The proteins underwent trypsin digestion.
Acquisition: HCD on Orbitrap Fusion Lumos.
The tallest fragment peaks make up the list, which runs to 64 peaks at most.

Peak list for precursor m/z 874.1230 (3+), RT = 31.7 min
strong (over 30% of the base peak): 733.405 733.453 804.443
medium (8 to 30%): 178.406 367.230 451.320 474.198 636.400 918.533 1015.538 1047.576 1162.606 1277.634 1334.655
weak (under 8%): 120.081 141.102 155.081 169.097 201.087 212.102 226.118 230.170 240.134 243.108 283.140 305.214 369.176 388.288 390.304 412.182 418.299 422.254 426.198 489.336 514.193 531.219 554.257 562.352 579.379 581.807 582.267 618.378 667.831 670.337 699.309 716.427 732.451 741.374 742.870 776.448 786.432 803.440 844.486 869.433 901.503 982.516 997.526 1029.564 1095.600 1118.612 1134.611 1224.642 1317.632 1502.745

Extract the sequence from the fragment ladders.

A neutral mass of 2619.347 Da follows from the precursor at m/z 874.1230 with charge 3+.

The y-ion series, read from the C-terminus, with a start of 19.018 (water plus a proton):
y1 451.320: +432.302 = K(+304.21)
y2 579.379: +128.059 = Q
y3 636.400: +57.021 = G
y4 733.453: +97.053 = P
y6 918.533: +185.080 = a gap (could be A + N, or G + Q, in either order)
y7 1047.576: +129.043 = E
y8 1118.612: +71.036 = A
Between the last y ion and the whole peptide (MH+): 1501.74 = residues not identified by this step

b ions, from the N-terminus, starting at a proton (1.007):
b1 418.299: +417.292 = L/I with the terminal +304.21
b2 489.336: +71.037 = A
b3 618.378: +129.042 = E
b4 733.405: +115.027 = D
b5 804.443: +71.038 = A
b6 901.503: +97.060 = P
b7 1015.538: +114.035 = N
b8 1162.606: +147.068 = F
b9 1277.634: +115.028 = D
b10 1334.655: +57.021 = G
b12 1502.745: +168.090 = a gap (could be A + P, in either order)

Reading, N- to C-terminus: (tmtpro)-LAEDAPNFDG(168.090 Da)AE(185.080 Da)PGQK(tmtpro) (unresolved stretches are given as masses). L is written for L/I.

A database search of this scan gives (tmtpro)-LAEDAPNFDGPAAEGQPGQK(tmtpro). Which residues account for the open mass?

168.090 Da is PA, whose residues add up to 168.090.
185.080 Da is GQ, whose residues add up to 185.080.
Peptide mass: 2619.343 Da (calculated).

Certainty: secure, 99%
Annotation: {"y1": 451.320, "y2": 579.379, "y3": 636.400, "y4": 733.453, "y4²⁺": 367.230, "y6": 918.533, "y7": 1047.576, "y8": 1118.612, "b1": 418.299, "b2": 489.336, "b3": 618.378, "b4": 733.405, "b5": 804.443, "b6": 901.503, "b7": 1015.538, "b8": 1162.606, "b9": 1277.634, "b10": 1334.655, "b12": 1502.745, "y2-NH3": 562.352, "y4-NH3": 716.427, "y5-NH3": 844.486, "y7-H2O": 1029.564, "b5-H2O": 786.432, "b7-H2O": 997.526, "b10-NH3": 1317.632, "a1": 390.304, "a5": 776.448, "a8": 1134.611, "internal-AP-CO": 141.102, "internal-GP": 155.081, "internal-AP": 169.097, "internal-AE": 201.087, "internal-PN": 212.102, "internal-QP": 226.118, "internal-PAA": 240.134, "internal-APN": 283.140, "internal-PAAE": 369.176, "internal-EGQP": 412.182, "internal-PAAEG": 426.198, "internal-PNFD": 474.198, "internal-PNFDG": 531.219, "internal-PAAEGQ": 554.257, "Imm-F": 120.081, "cleaved tag": 305.214}